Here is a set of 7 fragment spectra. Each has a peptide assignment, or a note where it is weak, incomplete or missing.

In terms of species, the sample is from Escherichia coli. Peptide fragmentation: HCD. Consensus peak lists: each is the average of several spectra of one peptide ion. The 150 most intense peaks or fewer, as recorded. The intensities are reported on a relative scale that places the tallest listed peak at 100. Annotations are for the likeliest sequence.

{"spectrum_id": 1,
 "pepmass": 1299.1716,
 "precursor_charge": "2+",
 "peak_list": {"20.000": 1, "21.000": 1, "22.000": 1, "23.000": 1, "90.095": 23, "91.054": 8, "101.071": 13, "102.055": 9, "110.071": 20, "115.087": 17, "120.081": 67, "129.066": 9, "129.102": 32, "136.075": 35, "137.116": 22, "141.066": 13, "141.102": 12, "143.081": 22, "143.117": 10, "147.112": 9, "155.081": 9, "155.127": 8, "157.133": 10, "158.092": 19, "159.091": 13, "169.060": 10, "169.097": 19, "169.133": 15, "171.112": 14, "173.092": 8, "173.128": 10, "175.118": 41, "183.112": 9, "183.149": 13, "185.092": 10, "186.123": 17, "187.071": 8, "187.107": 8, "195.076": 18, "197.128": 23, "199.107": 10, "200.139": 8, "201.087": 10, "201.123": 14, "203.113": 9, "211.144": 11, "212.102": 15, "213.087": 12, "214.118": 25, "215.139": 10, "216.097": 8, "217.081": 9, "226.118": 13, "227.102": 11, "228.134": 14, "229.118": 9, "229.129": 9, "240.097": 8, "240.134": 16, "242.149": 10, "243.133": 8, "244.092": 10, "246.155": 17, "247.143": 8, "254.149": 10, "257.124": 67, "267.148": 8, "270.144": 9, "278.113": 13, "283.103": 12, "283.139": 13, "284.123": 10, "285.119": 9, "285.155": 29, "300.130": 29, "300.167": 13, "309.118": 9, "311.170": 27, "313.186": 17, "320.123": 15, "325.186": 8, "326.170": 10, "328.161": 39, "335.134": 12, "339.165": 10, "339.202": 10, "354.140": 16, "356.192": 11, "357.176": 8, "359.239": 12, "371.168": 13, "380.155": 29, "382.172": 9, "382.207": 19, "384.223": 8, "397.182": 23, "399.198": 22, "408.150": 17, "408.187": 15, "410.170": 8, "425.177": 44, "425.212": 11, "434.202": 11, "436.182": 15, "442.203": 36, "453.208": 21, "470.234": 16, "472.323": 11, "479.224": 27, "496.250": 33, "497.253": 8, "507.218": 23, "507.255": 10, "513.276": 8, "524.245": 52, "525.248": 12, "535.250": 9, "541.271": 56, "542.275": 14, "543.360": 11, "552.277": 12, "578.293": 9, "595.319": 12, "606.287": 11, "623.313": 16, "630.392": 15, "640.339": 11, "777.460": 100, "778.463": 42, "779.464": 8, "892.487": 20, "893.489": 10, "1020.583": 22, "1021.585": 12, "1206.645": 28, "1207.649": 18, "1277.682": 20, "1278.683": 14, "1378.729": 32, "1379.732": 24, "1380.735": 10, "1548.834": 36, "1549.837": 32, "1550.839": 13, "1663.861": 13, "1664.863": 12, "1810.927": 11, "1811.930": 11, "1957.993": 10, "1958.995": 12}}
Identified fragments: y1 +R 175.12; y2 +A 246.16; y3 +I 359.24; y4 +L 472.32; y5 +A 543.36; y6 +S 630.39; y7 +F 777.46; y8 +D 892.49; y9 +K 1020.58; y11 +GE 1206.65; y12 +A 1277.68; y13 +T 1378.73; y15 +GI 1548.83; y16 +D 1663.86; y17 +F 1810.93; y18 +F 1957.99; b2 +AA 143.08; b3 +N 257.12; b4 +A 328.16; b5 +N 442.20; b6 +V 541.27; b7 +V 640.34; y1-NH3 158.09; b3-NH3 240.10; b5-NH3 425.18; b6-NH3 524.25; b7-NH3 623.31; a2 115.09; a3 229.13; a4 300.17; a6 513.28; AG-CO internal 101.07; AG internal 129.07; GI-CO internal 143.12; TA-H2O internal 155.08; GE-H2O internal 169.06; GI internal 171.11; TA internal 173.09; NV-CO internal 186.12; GE internal 187.07; IT-H2O internal 197.13; NV internal 214.12; IT internal 215.14; VF internal 247.14; ANV internal 285.16; NAN internal 300.13; NVV internal 313.19; FDG internal 320.12; ANAN internal 371.17; ANVV internal 384.22; NANV internal 399.20; FFD internal 410.17; imm(E) 102.06; imm(F) 120.08; b6-NH3 isotope 525.25; b6 isotope 542.28; y7 isotope 778.46; y7 2nd isotope 779.46; y8 isotope 893.49; y9 isotope 1021.59; y11 isotope 1207.65; y12 isotope 1278.68; y13 isotope 1379.73; y13 2nd isotope 1380.74; y15 isotope 1549.84; y15 2nd isotope 1550.84; y16 isotope 1664.86; y17 isotope 1811.93; y18 isotope 1959.00
Sequence: AANANVVFFDGITAGEKDFSALIAR
Estimated confidence: high
Explained intensity: 58%
Bonds covered: 21 of 24
Source protein: Leucine-specific-binding protein (livK, P04816)

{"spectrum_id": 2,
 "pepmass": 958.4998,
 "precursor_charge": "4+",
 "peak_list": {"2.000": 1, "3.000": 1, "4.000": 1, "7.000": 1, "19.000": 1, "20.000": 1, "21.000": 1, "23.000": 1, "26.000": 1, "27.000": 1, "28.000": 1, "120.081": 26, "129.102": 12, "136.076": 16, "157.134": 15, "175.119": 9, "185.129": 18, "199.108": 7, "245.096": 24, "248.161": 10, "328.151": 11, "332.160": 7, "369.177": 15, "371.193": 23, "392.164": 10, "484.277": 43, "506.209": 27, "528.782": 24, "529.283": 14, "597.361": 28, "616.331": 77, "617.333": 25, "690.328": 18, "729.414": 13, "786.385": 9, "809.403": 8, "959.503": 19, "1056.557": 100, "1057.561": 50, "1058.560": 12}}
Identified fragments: y2 +TK 248.16; y6 616.33; y7 +L 729.41; y10 +PTE 1056.56; y10(2+) 528.78; b2 +AI 185.13; b5 +IDA 484.28; b6 +I 597.36; y1-H2O 129.10; a2 157.13; PT internal 199.11; PM(ox) internal 245.10; PTE internal 328.15; PGVD internal 369.18; PM(ox)F internal 392.16; PM(ox)FN internal 506.21; PM(ox)FNLA internal 690.33; imm(F) 120.08; y10(2+) isotope 529.28; y6 isotope 617.33; y10 isotope 1057.56; y10 2nd isotope 1058.56
Sequence: AIIDAILNGSLDNAETFTLPM(ox)FNLAIPTELPGVDTK
Estimated confidence: low

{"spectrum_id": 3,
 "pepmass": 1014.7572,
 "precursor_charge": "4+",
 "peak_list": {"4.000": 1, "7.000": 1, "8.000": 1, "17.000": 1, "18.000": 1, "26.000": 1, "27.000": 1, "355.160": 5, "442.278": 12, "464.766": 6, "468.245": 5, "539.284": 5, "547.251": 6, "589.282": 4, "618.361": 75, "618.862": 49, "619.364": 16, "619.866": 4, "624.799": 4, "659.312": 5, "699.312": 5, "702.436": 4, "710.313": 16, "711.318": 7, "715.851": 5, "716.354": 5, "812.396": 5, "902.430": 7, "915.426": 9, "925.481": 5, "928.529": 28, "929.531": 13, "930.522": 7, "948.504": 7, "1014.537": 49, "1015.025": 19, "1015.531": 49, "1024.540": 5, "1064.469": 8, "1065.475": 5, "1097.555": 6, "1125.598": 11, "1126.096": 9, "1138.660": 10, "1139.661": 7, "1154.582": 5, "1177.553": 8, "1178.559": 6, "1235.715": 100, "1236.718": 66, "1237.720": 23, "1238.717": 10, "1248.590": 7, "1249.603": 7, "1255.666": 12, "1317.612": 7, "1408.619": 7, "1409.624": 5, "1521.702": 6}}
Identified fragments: y4 442.28; y6 +FL 702.44; y8 +PE 928.53; y8(2+) 464.77; y10 +PL 1138.66; y11 +P 1235.72; y11(2+) 618.36; y20(2+) 1097.56; b5 547.25; b6 +Y 710.31; b9 +PQE 1064.47; b10 +I 1177.55; b11 +A 1248.59; b12 +C(cam) 1408.62; b13 +I 1521.70; PQE internal 355.16; PQEI internal 468.25; PQEIA internal 539.28; PQEIAC(cam) internal 699.31; y11(2+) isotope 618.86; y11(2+) 2nd isotope 619.36; y11(2+) 3rd isotope 619.87; b6 isotope 711.32; y8 isotope 929.53; y8 2nd isotope 930.52; b9 isotope 1065.48; y10 isotope 1139.66; b10 isotope 1178.56; y11 isotope 1236.72; y11 2nd isotope 1237.72; y11 3rd isotope 1238.72; b11 isotope 1249.60; b12 isotope 1409.62
Sequence: AAFEQYPQEIAC(cam)IIVEPVAGNM(ox)NC(cam)VPPLPEFLPGLR
Estimated confidence: fairly high
Explained intensity: 71%
Bonds covered: 13 of 35
Source protein: Glutamate-1-semialdehyde 2,1-aminomutase (hemL, P23893)

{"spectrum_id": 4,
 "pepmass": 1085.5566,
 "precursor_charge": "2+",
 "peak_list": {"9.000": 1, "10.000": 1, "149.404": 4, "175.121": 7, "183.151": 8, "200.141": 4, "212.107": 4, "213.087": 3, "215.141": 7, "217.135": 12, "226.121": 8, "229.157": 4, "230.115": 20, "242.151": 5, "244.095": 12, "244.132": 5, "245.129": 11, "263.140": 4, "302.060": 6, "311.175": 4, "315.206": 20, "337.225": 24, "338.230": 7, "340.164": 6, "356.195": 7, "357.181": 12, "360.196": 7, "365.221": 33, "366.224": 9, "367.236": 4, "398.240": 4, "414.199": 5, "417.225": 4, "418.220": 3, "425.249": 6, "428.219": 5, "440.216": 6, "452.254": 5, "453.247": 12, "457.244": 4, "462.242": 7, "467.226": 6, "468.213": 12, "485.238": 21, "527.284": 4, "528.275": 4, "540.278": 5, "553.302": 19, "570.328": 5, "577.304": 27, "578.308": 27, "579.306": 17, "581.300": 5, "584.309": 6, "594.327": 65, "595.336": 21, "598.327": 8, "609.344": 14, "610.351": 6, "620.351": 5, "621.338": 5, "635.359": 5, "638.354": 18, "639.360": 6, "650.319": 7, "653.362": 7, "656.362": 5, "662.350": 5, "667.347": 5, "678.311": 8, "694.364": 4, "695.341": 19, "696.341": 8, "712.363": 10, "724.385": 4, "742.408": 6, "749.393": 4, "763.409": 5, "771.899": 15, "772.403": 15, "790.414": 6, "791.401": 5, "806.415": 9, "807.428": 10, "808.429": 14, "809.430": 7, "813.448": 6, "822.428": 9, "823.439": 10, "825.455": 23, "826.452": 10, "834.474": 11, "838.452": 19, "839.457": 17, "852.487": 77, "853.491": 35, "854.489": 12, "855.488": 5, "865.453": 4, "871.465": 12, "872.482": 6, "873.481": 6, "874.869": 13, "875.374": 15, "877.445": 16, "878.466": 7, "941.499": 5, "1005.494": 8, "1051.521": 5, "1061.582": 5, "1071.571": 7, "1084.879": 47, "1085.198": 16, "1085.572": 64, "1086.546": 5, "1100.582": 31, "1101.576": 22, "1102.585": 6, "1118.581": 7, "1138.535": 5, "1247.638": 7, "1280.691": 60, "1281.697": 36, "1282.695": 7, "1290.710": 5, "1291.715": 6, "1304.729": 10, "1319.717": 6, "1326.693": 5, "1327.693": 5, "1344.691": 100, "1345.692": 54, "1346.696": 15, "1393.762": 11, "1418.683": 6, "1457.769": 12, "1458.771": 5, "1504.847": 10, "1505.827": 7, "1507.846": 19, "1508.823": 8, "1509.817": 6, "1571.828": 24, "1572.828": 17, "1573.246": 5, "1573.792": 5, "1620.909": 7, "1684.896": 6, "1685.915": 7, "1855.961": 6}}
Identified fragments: y3 +PAK 315.21; y4 +M(ox) 462.24; y6 +SI 662.35; y7 +S 749.39; y8 +G 806.42; y9 +A 877.45; y10 +Q 1005.49; y11 +L 1118.58; y12 +E 1247.64; y13 +P 1344.69; y14 +L 1457.77; b3 +AGL 242.15; b4 +N 356.20; b5 +E 485.24; b6 +I 598.33; b18 1855.96; y2-H2O 200.14; y4-CH4SO 398.24; y8-CH4SO 742.41; y9-CH4SO 813.45; y10-CH4SO 941.50; y11-H2O 1100.58; y13-CH4SO 1280.69; y13-H2O 1326.69; y14-CH4SO 1393.76; y15-CH4SO 1508.82; b5-H2O 467.23; b5-NH3 468.21; b6-NH3 581.30; b7-H2O 695.34; b8-H2O 808.43; a5 457.24; a6 570.33; p(2+) 1085.57; LNE internal 357.18; GLNE internal 414.20; b7-H2O isotope 696.34; b8-H2O isotope 809.43; y11-H2O isotope 1101.58; y11-H2O 2nd isotope 1102.59; y13-CH4SO isotope 1281.70; y13-CH4SO 2nd isotope 1282.70; y13-H2O isotope 1327.69; y13 isotope 1345.69; y13 2nd isotope 1346.70; y14 isotope 1458.77; y15-CH4SO isotope 1509.82
Sequence: AGLNEIN(deam)LPELQAGSSIM(ox)PAK
Estimated confidence: fairly high
Explained intensity: 38%
Bonds covered: 15 of 20
Source protein: Aspartate ammonia-lyase (aspA, P0AC38)

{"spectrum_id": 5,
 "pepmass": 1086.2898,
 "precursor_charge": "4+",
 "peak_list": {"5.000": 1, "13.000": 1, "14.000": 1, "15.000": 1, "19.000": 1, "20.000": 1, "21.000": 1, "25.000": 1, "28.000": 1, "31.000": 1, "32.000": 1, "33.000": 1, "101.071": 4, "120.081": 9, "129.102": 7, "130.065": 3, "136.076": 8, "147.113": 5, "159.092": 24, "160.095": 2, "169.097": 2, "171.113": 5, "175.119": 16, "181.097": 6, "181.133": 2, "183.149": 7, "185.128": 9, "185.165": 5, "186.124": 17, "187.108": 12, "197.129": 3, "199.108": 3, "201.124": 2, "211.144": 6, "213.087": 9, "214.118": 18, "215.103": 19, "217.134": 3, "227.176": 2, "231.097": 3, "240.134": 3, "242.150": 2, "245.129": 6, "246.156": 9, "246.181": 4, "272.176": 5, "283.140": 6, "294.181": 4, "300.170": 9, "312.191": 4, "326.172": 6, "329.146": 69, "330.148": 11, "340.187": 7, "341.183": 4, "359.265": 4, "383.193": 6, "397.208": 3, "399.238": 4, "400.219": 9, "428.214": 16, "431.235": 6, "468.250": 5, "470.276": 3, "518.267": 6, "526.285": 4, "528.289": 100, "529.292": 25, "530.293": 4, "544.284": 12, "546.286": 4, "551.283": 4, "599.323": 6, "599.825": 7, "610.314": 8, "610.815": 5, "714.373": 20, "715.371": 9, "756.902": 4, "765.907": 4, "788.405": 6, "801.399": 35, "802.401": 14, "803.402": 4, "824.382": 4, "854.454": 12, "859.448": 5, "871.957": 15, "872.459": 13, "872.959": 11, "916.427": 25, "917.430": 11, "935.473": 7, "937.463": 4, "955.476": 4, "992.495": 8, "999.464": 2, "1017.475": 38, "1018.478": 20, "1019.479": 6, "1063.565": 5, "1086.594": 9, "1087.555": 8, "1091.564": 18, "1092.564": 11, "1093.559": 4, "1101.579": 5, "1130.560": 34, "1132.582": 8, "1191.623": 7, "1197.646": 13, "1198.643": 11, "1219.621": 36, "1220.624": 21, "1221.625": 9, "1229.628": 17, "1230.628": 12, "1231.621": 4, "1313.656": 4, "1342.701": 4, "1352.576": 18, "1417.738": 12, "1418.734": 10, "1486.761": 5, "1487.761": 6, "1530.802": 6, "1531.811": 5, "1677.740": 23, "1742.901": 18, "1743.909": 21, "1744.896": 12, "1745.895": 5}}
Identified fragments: y1 +R 175.12; y2 +A 246.16; y4 +GQ 431.24; y5 +P 528.29; y6 +W 714.37; y7 +S 801.40; y8 +D 916.43; y9 +T 1017.48; y10 +I 1130.56; y11 +V 1229.63; y12 +L 1342.70; y14 +GS 1486.76; b6 544.28; b8 +PF 788.41; b9 +F 935.47; b10 +G 992.50; b11 +V 1091.56; b11(2+) 546.29; b12 +Q 1219.62; b12(2+) 610.31; b15 +PTL 1530.80; b15(2+) 765.91; b26(2+) 1313.66; y9-H2O 999.46; b15-H2O(2+) 756.90; a2 101.07; a11 1063.57; a12 1191.62; PT-CO internal 171.11; PT-H2O internal 181.10; PL-CO internal 183.15; VD-CO internal 187.11; PT internal 199.11; SL internal 201.12; PL internal 211.14; TE-H2O internal 213.09; VD internal 215.10; PF-CO internal 217.13; TE internal 231.10; PF internal 245.13; PGQ internal 283.14; PTL-H2O internal 294.18; PTL internal 312.19; VDN internal 329.15; PLE internal 340.19; PLEG internal 397.21; PLEGA internal 468.25; PTLVD internal 526.29; imm(F) 120.08; imm(W) 159.09; imm(W) isotope 160.10; VDN internal isotope 330.15; y5 isotope 529.29; y5 2nd isotope 530.29; b12(2+) isotope 610.82; y6 isotope 715.37; y7 isotope 802.40; y7 2nd isotope 803.40; y8 isotope 917.43; y9 isotope 1018.48; y9 2nd isotope 1019.48; b11 isotope 1092.56; b11 2nd isotope 1093.56; b12 isotope 1220.62; b12 2nd isotope 1221.63; y11 isotope 1230.63; y11 2nd isotope 1231.62; y14 isotope 1487.76; b15 isotope 1531.81
Sequence: AGSATRPFFGVQPTLVDNEGNPLEGATEGSLVITDSWPGQAR
Estimated confidence: high
Explained intensity: 66%
Bonds covered: 20 of 41

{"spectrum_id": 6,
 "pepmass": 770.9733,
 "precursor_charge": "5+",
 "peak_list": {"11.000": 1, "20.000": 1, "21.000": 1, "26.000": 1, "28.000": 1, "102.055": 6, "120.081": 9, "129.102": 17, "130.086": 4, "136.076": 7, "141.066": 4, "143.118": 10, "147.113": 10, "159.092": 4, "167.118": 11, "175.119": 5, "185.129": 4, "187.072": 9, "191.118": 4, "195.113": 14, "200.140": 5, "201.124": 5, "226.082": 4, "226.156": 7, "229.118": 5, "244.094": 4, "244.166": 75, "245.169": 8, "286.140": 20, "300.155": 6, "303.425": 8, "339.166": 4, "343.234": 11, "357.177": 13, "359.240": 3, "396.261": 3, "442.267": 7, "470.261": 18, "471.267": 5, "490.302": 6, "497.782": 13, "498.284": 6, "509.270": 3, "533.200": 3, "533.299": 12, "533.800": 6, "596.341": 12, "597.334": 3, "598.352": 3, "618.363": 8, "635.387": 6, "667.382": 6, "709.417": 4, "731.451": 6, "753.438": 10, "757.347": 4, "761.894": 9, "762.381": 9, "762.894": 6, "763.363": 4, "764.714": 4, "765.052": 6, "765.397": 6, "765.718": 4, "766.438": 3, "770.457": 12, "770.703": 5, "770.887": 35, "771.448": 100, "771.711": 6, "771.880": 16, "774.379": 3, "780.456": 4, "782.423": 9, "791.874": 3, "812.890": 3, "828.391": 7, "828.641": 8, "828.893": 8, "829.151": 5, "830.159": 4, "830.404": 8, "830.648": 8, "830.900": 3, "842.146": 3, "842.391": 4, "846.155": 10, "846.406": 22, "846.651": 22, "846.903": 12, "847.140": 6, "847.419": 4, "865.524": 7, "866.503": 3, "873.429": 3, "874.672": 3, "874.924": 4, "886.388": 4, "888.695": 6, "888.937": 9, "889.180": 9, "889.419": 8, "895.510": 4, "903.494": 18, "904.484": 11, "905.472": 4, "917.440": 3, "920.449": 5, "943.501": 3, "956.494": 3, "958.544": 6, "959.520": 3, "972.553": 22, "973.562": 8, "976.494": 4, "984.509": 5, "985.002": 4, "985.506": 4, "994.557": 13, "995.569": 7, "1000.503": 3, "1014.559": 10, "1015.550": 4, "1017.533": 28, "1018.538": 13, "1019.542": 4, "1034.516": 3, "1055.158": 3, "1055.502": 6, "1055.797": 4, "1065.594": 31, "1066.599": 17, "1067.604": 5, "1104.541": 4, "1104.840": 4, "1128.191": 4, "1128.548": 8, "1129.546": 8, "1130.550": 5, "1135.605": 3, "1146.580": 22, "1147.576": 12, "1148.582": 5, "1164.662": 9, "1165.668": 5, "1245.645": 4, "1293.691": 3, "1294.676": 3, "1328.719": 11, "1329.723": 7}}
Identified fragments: y1 +R 175.12; y3 +IA 359.24; y5 +YI 635.39; y6 +M(ox) 782.42; y7 +I 895.51; y28(3+) 1055.16; b2 +AD 187.07; b3 +L 300.16; b4 +G 357.18; b5 +I 470.26; y5-NH3 618.36; y6-NH3 765.40; b4-H2O 339.17; a5 442.27; imm(E) 102.06; imm(F) 120.08; imm(Y) 136.08; b5 isotope 471.27; y28(3+) isotope 1055.50
Sequence: ADLGIAFDGDGDRVIM(ox)VDHEGNKVDGDQIM(ox)YIIAR
Estimated confidence: fairly high
Explained intensity: 11%
Bonds covered: 10 of 34
Source protein: Phosphoglucosamine mutase (glmM, P31120)

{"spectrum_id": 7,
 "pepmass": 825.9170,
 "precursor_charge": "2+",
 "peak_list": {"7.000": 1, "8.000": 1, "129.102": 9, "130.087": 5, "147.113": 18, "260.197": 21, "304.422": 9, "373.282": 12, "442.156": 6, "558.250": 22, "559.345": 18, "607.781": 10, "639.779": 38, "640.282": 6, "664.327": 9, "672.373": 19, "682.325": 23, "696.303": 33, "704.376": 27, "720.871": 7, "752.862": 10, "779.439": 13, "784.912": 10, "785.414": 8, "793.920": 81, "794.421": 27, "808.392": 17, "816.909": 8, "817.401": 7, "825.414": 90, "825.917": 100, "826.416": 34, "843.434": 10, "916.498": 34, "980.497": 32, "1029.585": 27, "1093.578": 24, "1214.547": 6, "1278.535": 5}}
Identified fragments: y1 +K 147.11; y2 +L 260.20; y3 +L 373.28; y5 +GE 559.35; y7 +M(ox)H 843.43; y8 +H 980.50; y9 +I 1093.58; y12(2+) +TNV 704.38; b6 558.25; b8 +IH 808.39; b12 1278.54; b12(2+) 639.78; b14(2+) +LL 752.86; y1-H2O 129.10; y1-NH3 130.09; y7-CH4SO 779.44; y8-CH4SO 916.50; y9-CH4SO 1029.59; y12-CH4SO(2+) 672.37; b5-NH3 442.16; b12-CH4SO 1214.55; p-CH4SO(2+) 793.92; p-H2O(2+) 816.91; p-NH3(2+) 817.40; p(2+) 825.92; b12(2+) isotope 640.28; p-CH4SO(2+) isotope 794.42; p(2+) isotope 826.42
Sequence: AGN(deam)TNVIHM(ox)HGELLK
Estimated confidence: fairly high
Explained intensity: 76%
Bonds covered: 8 of 14
Source protein: NAD-dependent protein deacylase (cobB, P75960)